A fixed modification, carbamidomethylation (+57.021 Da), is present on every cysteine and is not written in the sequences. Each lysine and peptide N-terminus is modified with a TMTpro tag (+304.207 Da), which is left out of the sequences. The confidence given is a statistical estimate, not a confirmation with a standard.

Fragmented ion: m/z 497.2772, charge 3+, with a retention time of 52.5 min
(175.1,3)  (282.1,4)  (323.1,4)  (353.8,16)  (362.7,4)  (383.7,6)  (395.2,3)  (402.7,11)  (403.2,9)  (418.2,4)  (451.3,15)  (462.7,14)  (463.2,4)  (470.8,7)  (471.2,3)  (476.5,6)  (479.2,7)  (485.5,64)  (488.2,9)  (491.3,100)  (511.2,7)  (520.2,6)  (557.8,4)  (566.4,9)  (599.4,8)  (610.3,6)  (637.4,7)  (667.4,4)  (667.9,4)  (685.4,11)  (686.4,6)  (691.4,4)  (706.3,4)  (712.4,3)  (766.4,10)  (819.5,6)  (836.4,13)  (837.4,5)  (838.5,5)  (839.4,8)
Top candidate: AFNEGTDK [almost certain, 99%]
Modifications: only the fixed ones | Elemental formula: C53[13C]14H106N12[15N]4O21 | Calculated mass: 1488.8070 Da | Intensity explained: 51% | Cleavages seen: 6 of 7 | Protein: Zinc protease (KY5_5974, A0A291QHB9) | Protein's organism: Streptomyces formicae | Stretches of unproven order: F2-N3
Fragment ions:
mz,ion
491.3,prec-H2O+++
353.8,y(4)-H2O++
451.3,y(1)+
462.7,b(6)++
836.4,y(5)-NH3+
766.4,b(4)+
566.4,y(2)+
403.2,b(5)-H2O++
637.4,b(3)+
383.7,b(4)++
837.4,y(5)-NH3+ isotope
362.7,y(4)++
667.4,y(3)+
557.8,y(7)++

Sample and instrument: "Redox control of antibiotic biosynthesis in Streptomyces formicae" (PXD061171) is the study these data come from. Organism of origin: Streptomyces formicae. The digestion used trypsin. Which instrument and fragmentation? Orbitrap Eclipse and CID. Fragment tolerance: 0.5 m/z.